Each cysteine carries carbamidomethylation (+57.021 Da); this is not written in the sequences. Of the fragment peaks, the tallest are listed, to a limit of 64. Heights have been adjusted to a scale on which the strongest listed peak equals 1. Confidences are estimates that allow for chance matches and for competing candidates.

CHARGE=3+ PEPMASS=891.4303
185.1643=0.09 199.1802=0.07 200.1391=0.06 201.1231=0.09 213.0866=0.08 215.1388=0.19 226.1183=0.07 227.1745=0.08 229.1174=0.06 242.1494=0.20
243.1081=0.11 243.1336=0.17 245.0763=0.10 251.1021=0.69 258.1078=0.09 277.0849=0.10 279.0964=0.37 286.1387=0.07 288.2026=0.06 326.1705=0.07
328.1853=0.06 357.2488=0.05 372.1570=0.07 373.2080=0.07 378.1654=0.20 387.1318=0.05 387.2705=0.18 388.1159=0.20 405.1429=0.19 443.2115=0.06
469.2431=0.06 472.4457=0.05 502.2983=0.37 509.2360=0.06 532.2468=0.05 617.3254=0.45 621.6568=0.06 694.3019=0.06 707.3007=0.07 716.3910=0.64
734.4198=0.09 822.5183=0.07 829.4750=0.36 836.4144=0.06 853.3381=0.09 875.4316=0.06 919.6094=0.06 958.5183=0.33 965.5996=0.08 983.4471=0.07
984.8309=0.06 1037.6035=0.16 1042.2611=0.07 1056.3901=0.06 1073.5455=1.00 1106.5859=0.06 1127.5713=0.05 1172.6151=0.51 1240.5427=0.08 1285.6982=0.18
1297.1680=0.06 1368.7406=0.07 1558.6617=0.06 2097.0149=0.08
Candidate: N[Deamidated]YVNQSYLQEM[Oxidation]LVDEIVDDVLR
Confidence in the match: 95%
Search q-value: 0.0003 | Protein match: Trigger factor (tig, B5Y8Q5) | Taxon: Coprothermobacter proteolyticus | Measured neutral mass: 2671.269 Da | Residues whose order the peaks leave open: N1-Y2, N4-S6, Y7-L8, Q9-E10, L21-R22
Marked peaks:
215.1388  EI-CO internal
242.1494  LQ internal
243.1081  NQ internal
243.1336  EI internal
245.0763  DE internal
251.1021  a2
258.1078  QE internal
277.0849  EM[Oxidation] internal
279.0964  b2
288.2026  y2
328.1853  LVD internal
378.1654  b3
387.1318  QEM[Oxidation]-H2O internal
387.2705  y3
405.1429  QEM[Oxidation] internal
443.2115  IVDD internal
502.2983  y4
617.3254  y5
707.3007  b6
716.3910  y6
829.4750  y7
836.4144  y14-H2O++
853.3381  b7-NH3
958.5183  y8
983.4471  b8
1073.5455  y9
1172.6151  y10
1240.5427  b10
1285.6982  y11
1368.7406  y12-CH4SO

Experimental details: The sample: organism: SEM1b microbial consortium (Ruminiclostridium thermocellum, Coprothermobacter proteolyticus, Methanothermobacter thermautotrophicus and others); material: cells from culture; medium: spruce cellulose medium; time: 18 h. Digestion was done with trypsin. MS instrument: Q Exactive | fragmentation: HCD.